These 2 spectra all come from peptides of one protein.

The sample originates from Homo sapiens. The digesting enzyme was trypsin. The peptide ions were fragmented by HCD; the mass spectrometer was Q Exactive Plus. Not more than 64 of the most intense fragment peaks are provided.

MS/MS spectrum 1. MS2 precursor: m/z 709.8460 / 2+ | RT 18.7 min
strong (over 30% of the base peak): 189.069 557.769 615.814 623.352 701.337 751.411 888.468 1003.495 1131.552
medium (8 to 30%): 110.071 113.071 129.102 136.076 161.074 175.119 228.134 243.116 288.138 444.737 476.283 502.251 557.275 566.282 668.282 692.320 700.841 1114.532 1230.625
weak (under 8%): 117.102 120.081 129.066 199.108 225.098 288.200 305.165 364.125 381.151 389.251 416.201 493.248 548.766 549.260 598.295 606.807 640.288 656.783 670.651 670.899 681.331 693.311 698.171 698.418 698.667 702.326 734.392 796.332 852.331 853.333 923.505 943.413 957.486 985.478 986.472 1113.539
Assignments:
y1 175.119
y2 288.200
y3 389.251
y4 476.283
y5 623.352
y6 751.411
y7 888.468
y7²⁺ 444.737
y8 1003.495
y8²⁺ 502.251
y9 1131.552
y9²⁺ 566.282
y10 1230.625
y10²⁺ 615.814
y11²⁺ 681.331
b2 189.069
b3 288.138
b6 668.282
b7 796.332
b8 943.413
y8-H2O 985.478
y8-NH3 986.472
y8-H2O²⁺ 493.248
y9-H2O 1113.539
y9-NH3 1114.532
y9-H2O²⁺ 557.275
y9-NH3²⁺ 557.769
y10-H2O²⁺ 606.807
a2 161.074
a6 640.288
prec-H2O²⁺ 700.841
prec-NH3²⁺ 701.337
internal VQ 228.134
internal QN[+0.9840]H 381.151
immonium H 110.071
immonium F 120.081
Peptide matches:
- GMVQN[+0.9840]HQFSTLR	0.99

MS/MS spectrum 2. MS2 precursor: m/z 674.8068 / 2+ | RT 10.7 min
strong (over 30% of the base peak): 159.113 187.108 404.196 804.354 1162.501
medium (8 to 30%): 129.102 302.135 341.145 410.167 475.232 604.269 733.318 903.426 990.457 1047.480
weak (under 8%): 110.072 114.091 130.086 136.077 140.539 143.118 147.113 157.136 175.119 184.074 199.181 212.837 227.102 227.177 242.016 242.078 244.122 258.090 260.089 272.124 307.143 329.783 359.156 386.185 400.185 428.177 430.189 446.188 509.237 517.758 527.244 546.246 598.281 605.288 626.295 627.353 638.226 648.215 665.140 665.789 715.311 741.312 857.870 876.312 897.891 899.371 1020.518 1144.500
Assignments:
y1 147.113
y2 307.143
y3 404.196
y4 475.232
y6 733.318
y7 804.354
y8 903.426
y9 990.457
y10 1047.480
y11 1162.501
b2 187.108
b3 302.135
b4 359.156
b5 446.188
y1-H2O 129.102
y1-NH3 130.086
y3-H2O 386.185
y6-H2O 715.311
y11-H2O 1144.500
b4-H2O 341.145
b5-H2O 428.177
b6-H2O 527.244
b7-H2O 598.281
a2 159.113
internal N[+0.9840]GS-H2O 242.078
internal PC[+57.0215] 258.090
internal N[+0.9840]GS 260.089
internal VN[+0.9840]G 272.124
Peptide matches:
- SVN[+0.9840]GSVAEEAPC[+57.0215]K	0.99

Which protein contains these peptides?
A-kinase anchor protein 17A (AKAP17A, Q02040).

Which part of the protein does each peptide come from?
GMVQNHQFSTLR (57-68), SVNGSVAEEAPCK (511-523).

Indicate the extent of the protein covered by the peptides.
Residue count: 25 covered of 695 total (4%).